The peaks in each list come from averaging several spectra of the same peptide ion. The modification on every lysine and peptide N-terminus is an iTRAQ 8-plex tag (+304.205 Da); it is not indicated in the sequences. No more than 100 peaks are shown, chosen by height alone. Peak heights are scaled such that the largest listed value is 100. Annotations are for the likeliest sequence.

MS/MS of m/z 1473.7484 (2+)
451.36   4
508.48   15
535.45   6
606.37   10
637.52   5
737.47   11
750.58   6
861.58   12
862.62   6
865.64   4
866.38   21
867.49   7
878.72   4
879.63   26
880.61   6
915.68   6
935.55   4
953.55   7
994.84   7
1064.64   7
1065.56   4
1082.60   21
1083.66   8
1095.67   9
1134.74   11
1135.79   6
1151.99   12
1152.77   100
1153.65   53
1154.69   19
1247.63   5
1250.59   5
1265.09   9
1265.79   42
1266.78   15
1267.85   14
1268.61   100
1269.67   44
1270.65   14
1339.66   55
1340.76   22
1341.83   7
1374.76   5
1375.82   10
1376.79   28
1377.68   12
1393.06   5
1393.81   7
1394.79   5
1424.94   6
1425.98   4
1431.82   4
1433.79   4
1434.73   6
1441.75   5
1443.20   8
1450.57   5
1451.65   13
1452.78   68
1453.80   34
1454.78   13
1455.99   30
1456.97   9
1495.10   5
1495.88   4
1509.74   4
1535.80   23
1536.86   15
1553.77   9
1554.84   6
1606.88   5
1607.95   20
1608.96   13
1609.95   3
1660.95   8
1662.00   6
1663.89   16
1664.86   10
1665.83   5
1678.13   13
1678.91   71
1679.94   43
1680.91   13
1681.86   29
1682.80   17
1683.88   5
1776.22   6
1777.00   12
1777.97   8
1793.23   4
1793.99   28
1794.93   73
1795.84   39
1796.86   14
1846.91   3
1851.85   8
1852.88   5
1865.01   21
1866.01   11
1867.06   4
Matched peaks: 451.36 y1; 508.48 y2; 535.45 b2; 606.37 b3; 637.52 y3; 737.47 b4; 750.58 y4; 861.58 y5-H2O; 866.38 b5; 867.49 b5 iso1; 879.63 y5; 880.61 y5 iso1; 935.55 b6-H2O; 953.55 b6; 1064.64 b7-H2O; 1082.60 b7; 1083.66 b7 iso1; 1095.67 y7; 1134.74 y8-H2O; 1135.79 y8-H2O iso1; 1152.77 y8; 1247.63 y9-H2O; 1250.59 b9-H2O; 1265.79 y9; 1266.78 y9 iso1; 1268.61 b9; 1269.67 b9 iso1; 1339.66 b10; 1340.76 b10 iso1; 1375.82 y10-H2O; 1376.79 y10-NH3; 1377.68 y10-NH3 iso1; 1393.81 y10; 1394.79 y10 iso1; 1434.73 b11-H2O; 1452.78 b11; 1453.80 b11 iso1; 1535.80 b12-H2O; 1536.86 b12-H2O iso1; 1553.77 b12; 1554.84 b12 iso1; 1607.95 y12; 1608.96 y12 iso1; 1660.95 y13-H2O; 1663.89 b13-H2O; 1678.91 y13; 1679.94 y13 iso1; 1681.86 b13; 1682.80 b13 iso1; 1777.00 y14-NH3 or b14-H2O; 1793.99 y14; 1794.93 b14; 1795.84 b14 iso1; 1851.85 b15; 1852.88 b15 iso1; 1865.01 y15; 1866.01 y15 iso1
Ranking:
* VMAMESEADALTQIGTDELEGK, high, 99%
PTMs: only the fixed ones; Monoisotopic mass: 2945.4823 Da; Stretches of unproven order: V1-M2, T16-D17

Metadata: This sample is of Arabidopsis thaliana origin. Frag. method: CID. Fragment m/z values are accurate only to about 0.5.